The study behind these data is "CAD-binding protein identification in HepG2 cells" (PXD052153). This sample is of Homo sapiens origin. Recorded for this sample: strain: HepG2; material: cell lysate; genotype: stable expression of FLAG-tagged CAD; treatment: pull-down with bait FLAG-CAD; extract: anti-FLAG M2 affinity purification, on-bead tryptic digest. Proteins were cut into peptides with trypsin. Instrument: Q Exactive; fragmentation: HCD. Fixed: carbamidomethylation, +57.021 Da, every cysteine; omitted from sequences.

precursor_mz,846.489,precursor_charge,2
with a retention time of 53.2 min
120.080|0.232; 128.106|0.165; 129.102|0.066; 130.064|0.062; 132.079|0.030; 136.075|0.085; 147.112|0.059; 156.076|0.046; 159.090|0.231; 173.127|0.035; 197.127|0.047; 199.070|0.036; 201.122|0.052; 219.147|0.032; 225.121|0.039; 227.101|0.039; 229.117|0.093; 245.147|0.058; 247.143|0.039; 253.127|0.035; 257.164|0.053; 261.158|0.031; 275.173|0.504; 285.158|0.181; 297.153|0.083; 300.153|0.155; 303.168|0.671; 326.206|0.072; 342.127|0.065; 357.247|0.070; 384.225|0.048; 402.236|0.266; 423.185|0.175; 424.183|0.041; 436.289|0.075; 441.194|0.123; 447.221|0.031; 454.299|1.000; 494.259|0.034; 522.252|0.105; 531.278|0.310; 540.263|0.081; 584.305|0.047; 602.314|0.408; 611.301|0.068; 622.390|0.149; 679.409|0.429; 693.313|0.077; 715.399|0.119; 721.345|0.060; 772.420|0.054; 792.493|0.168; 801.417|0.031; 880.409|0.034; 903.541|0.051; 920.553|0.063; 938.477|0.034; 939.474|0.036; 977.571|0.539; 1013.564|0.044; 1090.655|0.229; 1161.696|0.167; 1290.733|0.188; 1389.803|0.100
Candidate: (ac)-LFVEALGQIGPAPPLK
Chance of being right: 80%
Measured neutral mass: 1690.963 Da
Labelled peaks: 454.299 -> y4, 303.168 -> b2, 977.571 -> y10, 275.173 -> a2, 679.409 -> y7, 602.314 -> b5, 531.278 -> b4, 402.236 -> b3, 120.080 -> F immonium, 1090.655 -> y11, 1290.733 -> y13, 285.158 -> b2-H2O, 792.493 -> y8, 1161.696 -> y12, 128.106 -> a1, 300.153 -> int. VEA, 622.390 -> y6, 715.399 -> b6, 1389.803 -> y14, 229.117 -> int. VE, 436.289 -> y4-H2O, 357.247 -> y3, 129.102 -> y1-H2O, 920.553 -> y9, 147.112 -> y1, 772.420 -> b7, 201.122 -> int. VE-CO, 384.225 -> b3-H2O, 584.305 -> b5-H2O, 1013.564 -> b9, 247.143 -> int. FV, 219.147 -> int. FV-CO, 447.221 -> int. FVEA